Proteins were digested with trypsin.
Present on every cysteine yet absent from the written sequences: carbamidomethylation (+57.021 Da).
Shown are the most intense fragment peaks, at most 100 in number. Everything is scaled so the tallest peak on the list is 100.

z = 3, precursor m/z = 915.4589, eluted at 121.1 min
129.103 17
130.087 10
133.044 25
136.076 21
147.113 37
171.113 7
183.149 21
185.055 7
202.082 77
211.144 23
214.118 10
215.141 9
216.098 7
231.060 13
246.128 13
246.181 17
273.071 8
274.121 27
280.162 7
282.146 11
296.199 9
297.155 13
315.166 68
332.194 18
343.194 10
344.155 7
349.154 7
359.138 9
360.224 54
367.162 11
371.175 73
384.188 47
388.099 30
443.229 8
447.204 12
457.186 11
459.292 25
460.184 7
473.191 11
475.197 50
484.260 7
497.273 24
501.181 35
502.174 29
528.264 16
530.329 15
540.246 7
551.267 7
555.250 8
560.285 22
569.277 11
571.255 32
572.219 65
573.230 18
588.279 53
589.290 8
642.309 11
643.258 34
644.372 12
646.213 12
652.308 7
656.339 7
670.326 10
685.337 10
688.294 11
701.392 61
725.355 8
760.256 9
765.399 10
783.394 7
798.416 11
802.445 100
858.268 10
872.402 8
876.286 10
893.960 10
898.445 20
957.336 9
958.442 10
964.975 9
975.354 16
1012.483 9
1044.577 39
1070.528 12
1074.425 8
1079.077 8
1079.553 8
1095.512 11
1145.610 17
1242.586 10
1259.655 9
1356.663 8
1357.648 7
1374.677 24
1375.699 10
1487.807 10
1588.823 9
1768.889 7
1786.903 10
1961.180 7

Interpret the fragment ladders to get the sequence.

The precursor appears at m/z 915.4589 with charge 3+; its neutral mass is 2743.355 Da.

y series, read from the C-terminus, starting from water plus a proton (19.018):
y1 147.113: +128.095 = K
y2 246.181: +99.068 = V
y3 360.224: +114.043 = N
y4 459.292: +99.068 = V
y5 530.329: +71.037 = A
y6 644.372: +114.043 = N
y7 701.392: +57.020 = G
y8 802.445: +101.053 = T
y10 1044.577: +242.132 = a gap consistent with E + L/I, or K + N
y11 1145.610: +101.033 = T
y12 1259.655: +114.045 = N
y13 1374.677: +115.022 = D
y15 1588.823: +214.146 = a gap consistent with L/I + T
Subtract the last y ion from the whole peptide (MH+): 1155.54 = a gap that this step does not resolve

b ions, from the N-terminus, starting at a proton (1.007):
b2 202.082: +201.075 = a gap consistent with N + S
b3 315.166: +113.084 = L/I
b4 475.197: +160.031 = C(+57.02)
b5 588.279: +113.082 = L/I
b6 685.337: +97.058 = P
b7 798.416: +113.079 = L/I
b8 958.442: +160.026 = C(+57.02)

Joining the ladders at b 958.442 and y 1588.823: 198.10 = a gap consistent with P + T

These singly charged ions give only part of the sequence: [201.075]LCLPLC[198.10][214.146]DNT[242.132]TGNAVNVK. Any L could be I.

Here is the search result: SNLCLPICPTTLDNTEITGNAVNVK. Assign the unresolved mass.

SN weighs 201.075, for the gap of 201.075.
PT weighs 198.100, for the gap of 198.10.
TL weighs 214.132, for the gap of 214.146.
EI weighs 242.127, for the gap of 242.132.
Its calculated mass is 2743.352 Da, and the precursor gives 2743.355.

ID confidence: 0.99
Marked peaks: 802.45: y8, 202.08: b2, 371.18: int(CLP), 315.17: b3, 701.39: y7, 360.22: y3, 588.28: b5, 475.20: b4, 1044.58: y10, 147.11: y1, 571.26: b5-NH3, 274.12: int(LC), 133.04: C(cam) immonium, 459.29: y4, 1374.68: y13, 211.14: int(LP), 560.29: a5, 183.15: int(LP-CO), 246.18: y2, 129.10: y1-H2O, 1145.61: y11, 528.26: int(PTTLD), 530.33: y5, 297.16: b3-H2O, 246.13: int(LC-CO), 644.37: y6, 1070.53: y20-NH3²⁺, 447.20: a4, 642.31: int(PTTLDN), 798.42: b7, 569.28: int(PICPT), 457.19: b4-H2O, 670.33: int(PICPTT), 1786.90: y17, 685.34: b6, 214.12: int(VN), 130.09: y1-NH3, 893.96: y17²⁺, 958.44: b8, 343.19: y3-NH3, 359.14: int(CPT), 1259.66: y12, 1588.82: y15, 964.98: y18-H2O²⁺, 215.14: int(TL), 1356.66: y13-H2O, 460.18: int(CPTT), 484.26: int(LCLP), 1768.89: y17-H2O, 185.06: b2-NH3, 216.10: int(NT), 171.11: int(AV), 344.16: int(TGNA), 1357.65: y13-NH3